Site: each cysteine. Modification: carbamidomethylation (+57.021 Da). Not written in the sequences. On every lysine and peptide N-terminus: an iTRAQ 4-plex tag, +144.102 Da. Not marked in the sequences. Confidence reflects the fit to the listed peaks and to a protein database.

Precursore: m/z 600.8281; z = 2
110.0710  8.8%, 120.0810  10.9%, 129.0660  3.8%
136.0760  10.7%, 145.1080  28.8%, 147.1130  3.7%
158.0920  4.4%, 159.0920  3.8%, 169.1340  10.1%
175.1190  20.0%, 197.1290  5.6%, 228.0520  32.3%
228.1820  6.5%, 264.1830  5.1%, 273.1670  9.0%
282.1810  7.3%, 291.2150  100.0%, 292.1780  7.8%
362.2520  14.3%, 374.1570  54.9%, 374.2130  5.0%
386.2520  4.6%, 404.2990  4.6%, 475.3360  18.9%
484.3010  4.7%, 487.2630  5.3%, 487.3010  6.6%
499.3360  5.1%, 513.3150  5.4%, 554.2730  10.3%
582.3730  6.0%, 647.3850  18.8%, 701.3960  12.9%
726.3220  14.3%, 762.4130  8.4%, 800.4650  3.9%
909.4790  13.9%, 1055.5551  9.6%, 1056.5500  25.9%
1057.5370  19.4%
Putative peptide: FFDGDLAK
Estimated confidence: 99%
Modifications: only the fixed ones
Chemical formula: C51[13C]6H85N11[15N]2O15
Monoisotopic mass: 1199.6430 Da
Explained intensity: 46%
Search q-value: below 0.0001
Species: Mus musculus
Measured neutral mass: 1199.642 Da
Order not fixed by the main ion series: G4-D5
Ion assignments: [(120.0810, "imm. F"), (145.1080, "intact tag"), (264.1830, "a1"), (291.2150, "y1"), (292.1780, "b1"), (362.2520, "y2"), (475.3360, "y3"), (554.2730, "b3"), (647.3850, "y5"), (726.3220, "b5"), (762.4130, "y6"), (909.4790, "y7")]

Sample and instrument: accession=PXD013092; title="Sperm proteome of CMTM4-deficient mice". The sample was prepared from Mus musculus. The sample: material: sperm; itraq mix: Cmtm4 knockout and wild type. The digesting enzyme was trypsin. Data were collected on Q Exactive.